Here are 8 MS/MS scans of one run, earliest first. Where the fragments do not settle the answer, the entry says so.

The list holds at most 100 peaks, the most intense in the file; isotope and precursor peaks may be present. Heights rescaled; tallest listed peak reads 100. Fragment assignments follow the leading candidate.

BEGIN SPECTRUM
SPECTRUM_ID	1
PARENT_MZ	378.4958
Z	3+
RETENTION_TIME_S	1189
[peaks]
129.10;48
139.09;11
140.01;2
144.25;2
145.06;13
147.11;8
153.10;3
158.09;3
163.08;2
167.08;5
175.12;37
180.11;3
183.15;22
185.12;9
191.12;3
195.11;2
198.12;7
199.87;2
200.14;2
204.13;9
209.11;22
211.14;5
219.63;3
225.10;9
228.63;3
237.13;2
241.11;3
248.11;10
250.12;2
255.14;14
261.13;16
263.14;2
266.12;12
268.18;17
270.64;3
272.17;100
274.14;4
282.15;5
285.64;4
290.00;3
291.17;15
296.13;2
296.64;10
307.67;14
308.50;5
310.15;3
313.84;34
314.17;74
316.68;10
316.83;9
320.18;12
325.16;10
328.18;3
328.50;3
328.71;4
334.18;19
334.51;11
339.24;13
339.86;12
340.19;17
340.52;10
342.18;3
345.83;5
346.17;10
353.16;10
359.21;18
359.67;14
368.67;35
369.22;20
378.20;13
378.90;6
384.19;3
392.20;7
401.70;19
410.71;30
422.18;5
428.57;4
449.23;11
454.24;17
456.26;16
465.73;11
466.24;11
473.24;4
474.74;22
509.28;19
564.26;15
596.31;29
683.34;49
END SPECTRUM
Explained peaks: 145.06 = b2, 158.09 = y1-17, 175.12 = y1, 185.12 = y3^2+, 219.63 = y4-18^2+, 228.63 = y4^2+, 255.14 = y2-17, 266.12 = internal GAH, 272.17 = y2, 342.18 = y7-98^2+, 345.83 = prec-98^3+, 353.16 = b4, 369.22 = y3, 410.71 = y8-98^2+, 422.18 = b5-18, 456.26 = y4, 474.74 = y10-98^2+, 509.28 = y5-18, 596.31 = y6-98, 683.34 = y7-98
Call: SGAHSS[Phospho]ASPPR (confidence 0.85); or SGAHSSAS[Phospho]PPR (confidence 0.10)
Error: -0.6 ppm
Matched intensity: 36%
Stretches of unproven order: S1-G2, A3-H4, S5-A7

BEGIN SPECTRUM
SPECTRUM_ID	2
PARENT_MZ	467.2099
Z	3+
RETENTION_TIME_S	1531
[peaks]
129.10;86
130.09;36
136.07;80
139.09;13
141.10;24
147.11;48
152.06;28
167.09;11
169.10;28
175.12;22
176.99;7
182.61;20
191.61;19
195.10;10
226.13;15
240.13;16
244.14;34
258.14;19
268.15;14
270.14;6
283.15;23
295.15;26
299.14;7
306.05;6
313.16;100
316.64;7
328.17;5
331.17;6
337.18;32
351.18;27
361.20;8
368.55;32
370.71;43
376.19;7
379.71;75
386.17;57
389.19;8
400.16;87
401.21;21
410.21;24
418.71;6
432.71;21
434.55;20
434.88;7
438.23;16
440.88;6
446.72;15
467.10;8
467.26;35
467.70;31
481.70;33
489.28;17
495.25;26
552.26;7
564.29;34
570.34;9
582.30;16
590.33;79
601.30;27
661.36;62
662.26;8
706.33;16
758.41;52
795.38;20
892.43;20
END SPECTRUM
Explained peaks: 129.10 = y1-18, 130.09 = y1-17, 226.13 = b2-18, 244.14 = b2, 258.14 = y2-17, 313.16 = b3-98, 351.18 = b7-98^2+, 386.17 = y9^3+, 389.19 = internal PPGH, 400.16 = b7^2+, 410.21 = b4-98, 432.71 = b8-98^2+, 434.55 = prec-98^3+, 434.88 = prec-98^3+ 13C, 438.23 = y3, 446.72 = y7^2+, 481.70 = b8^2+, 495.25 = y8^2+, 552.26 = internal PPGHY, 564.29 = b6-98, 601.30 = y4, 662.26 = b6, 795.38 = y6, 892.43 = y7
Call: RSS[Phospho]PPGHYYQK (confidence 0.85); or RS[Phospho]SPPGHYYQK (confidence 0.10)
Error: -0.2 ppm
Matched intensity: 43%
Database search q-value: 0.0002
Stretches of unproven order: R1-S2, Y9-K11

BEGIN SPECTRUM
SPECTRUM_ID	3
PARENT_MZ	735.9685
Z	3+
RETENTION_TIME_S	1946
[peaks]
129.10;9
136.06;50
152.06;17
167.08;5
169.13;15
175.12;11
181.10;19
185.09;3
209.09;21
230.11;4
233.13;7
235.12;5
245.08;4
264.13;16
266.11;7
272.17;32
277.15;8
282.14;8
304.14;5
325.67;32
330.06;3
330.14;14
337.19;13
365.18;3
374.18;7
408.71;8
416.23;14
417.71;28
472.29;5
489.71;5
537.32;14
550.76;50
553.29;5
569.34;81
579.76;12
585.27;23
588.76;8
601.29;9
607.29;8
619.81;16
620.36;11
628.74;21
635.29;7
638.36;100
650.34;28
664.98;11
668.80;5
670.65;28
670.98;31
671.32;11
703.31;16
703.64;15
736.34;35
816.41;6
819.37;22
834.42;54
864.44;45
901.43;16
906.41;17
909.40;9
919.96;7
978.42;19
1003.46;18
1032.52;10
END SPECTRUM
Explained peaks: 175.12 = y1, 181.10 = a2, 209.09 = b2, 272.17 = y2, 277.15 = y5^2+, 325.67 = y6^2+, 408.71 = y8-18^2+, 416.23 = y4, 417.71 = y8^2+, 553.29 = y5, 619.81 = y12-98^2+, 650.34 = y6, 703.31 = prec-98^3+, 703.64 = prec-98^3+ 13C, 816.41 = y8-18, 834.42 = y8, 909.40 = b8-98, 1032.52 = y10
Call: [Gln->pyro-Glu]-QPPYS[Phospho]PHHS[Phospho]PTPSPHGSPR (confidence 0.90)
Error: +0.3 ppm
Matched intensity: 29%
Stretches of unproven order: Q1-P2, P3-S9, P10-T11, P12-S13, G16-S17

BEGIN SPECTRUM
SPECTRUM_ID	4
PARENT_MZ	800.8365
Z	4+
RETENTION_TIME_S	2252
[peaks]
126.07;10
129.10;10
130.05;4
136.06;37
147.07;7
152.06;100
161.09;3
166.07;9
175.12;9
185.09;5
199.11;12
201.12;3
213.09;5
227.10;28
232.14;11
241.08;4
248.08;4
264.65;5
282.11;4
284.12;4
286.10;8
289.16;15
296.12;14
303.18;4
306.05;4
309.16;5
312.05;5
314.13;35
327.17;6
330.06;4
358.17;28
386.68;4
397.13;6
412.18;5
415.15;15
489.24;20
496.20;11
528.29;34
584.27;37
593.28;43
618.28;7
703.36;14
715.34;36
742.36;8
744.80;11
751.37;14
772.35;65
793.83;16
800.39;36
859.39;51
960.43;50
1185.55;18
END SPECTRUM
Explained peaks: 175.12 = y1, 185.09 = internal SP, 199.11 = internal PE-28, 227.10 = internal PE, 284.12 = internal GPE, 286.10 = b3-98, 289.16 = y2, 296.12 = internal PES-18, 309.16 = internal PQT-18, 314.13 = internal PES, 327.17 = internal PQT, 358.17 = y6^2+, 386.68 = y7^2+, 415.15 = b4-98, 489.24 = y4, 584.27 = y11-18^2+, 593.28 = y11^2+, 618.28 = y5, 715.34 = y6, 772.35 = y7, 859.39 = y8, 960.43 = y9, 1185.55 = y11
Call: SS[Phospho]EEVDGQHPAQEEVPESPQTSGPEAENR (confidence 0.40); or S[Phospho]SEEVDGQHPAQEEVPESPQTSGPEAENR (confidence 0.40); or SSEEVDGQHPAQEEVPES[Phospho]PQTSGPEAENR (confidence 0.05)

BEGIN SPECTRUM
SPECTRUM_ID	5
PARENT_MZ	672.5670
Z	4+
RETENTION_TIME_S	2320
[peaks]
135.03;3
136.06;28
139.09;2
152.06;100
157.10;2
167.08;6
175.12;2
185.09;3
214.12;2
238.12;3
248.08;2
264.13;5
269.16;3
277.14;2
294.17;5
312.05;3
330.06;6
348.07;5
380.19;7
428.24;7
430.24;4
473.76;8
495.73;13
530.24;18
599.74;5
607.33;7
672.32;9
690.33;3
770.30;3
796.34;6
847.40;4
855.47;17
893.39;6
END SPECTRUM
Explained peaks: 167.08 = b2-98, 175.12 = y1, 428.24 = y8^2+, 430.24 = y4, 599.74 = b11^2+, 855.47 = y8
Call: S[Phospho]PSPPTQHTGQPPGQPSAPSQLSAPR (confidence 0.25); or SPS[Phospho]PPTQHTGQPPGQPSAPSQLSAPR (confidence 0.25)

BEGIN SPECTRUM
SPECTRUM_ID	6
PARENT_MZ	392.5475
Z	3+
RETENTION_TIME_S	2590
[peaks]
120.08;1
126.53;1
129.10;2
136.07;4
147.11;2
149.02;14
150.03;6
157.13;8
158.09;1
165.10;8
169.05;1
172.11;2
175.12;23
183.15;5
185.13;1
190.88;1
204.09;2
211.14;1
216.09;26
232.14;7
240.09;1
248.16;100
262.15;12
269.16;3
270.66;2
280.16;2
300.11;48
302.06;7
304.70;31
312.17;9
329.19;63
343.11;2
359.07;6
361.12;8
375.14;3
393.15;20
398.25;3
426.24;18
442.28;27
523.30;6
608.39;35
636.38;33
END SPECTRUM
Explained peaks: 158.09 = y1-17, 165.10 = y3^2+, 175.12 = y1, 232.14 = y2, 262.15 = b5-98^2+, 312.17 = y3-17, 329.19 = y3, 426.24 = b4-98, 442.28 = y4, 523.30 = b5-98, 636.38 = b6-98
Call: RSLS[Phospho]PILPGR (confidence 0.85); or RS[Phospho]LSPILPGR (confidence 0.10)
Error: -1.4 ppm
Matched intensity: 38%
Stretches of unproven order: R1-I6

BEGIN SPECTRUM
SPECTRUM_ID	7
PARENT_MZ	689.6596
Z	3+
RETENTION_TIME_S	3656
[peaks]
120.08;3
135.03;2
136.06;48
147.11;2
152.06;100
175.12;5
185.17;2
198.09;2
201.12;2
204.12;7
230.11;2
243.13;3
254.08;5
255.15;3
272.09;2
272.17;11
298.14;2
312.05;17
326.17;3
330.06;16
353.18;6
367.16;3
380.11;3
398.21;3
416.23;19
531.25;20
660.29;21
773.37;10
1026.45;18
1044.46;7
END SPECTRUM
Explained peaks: 175.12 = y1, 255.15 = y2-17, 272.17 = y2, 353.18 = b3-17, 398.21 = y4-18, 416.23 = y4, 531.25 = y5, 660.29 = y6, 773.37 = y7, 1044.46 = y10-98
Call: QQLETLVLS[Phospho]SDLEDGSPR (confidence 0.45); or QQLETLVLSS[Phospho]DLEDGSPR (confidence 0.35); or QQLET[Phospho]LVLSSDLEDGSPR (confidence 0.05)

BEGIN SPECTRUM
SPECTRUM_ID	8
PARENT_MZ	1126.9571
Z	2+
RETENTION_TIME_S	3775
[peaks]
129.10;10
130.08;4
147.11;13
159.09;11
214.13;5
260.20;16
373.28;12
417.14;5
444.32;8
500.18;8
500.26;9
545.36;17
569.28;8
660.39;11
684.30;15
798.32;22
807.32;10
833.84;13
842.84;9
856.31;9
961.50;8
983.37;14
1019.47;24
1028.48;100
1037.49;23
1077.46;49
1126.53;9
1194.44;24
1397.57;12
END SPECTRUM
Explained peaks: 129.10 = y1-18, 130.08 = y1-17, 147.11 = y1, 159.09 = immonium W, 214.13 = b2, 260.20 = y2, 373.28 = y3, 417.14 = internal WDD, 444.32 = y4, 500.26 = b5, 545.36 = y5, 569.28 = b6-98, 660.39 = y6, 684.30 = b7-98, 856.31 = b15-98^2+, 961.50 = y8, 1194.44 = b11-98
Call: RGTGQS[Phospho]DDS[Phospho]DIWDDTALIK (confidence 0.95)
Error: -1.7 ppm
Matched intensity: 39%
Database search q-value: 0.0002
Stretches of unproven order: R1-G2, T3-Q5, S6-I11, W12-D13

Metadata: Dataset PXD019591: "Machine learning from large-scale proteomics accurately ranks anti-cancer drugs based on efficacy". Origin (species): Homo sapiens. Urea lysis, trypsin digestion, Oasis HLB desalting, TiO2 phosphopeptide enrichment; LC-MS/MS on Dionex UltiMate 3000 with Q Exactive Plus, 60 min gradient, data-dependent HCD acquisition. The sample: material: cancer cell line. Cleavage enzyme: trypsin. MS instrument: Q Exactive Plus.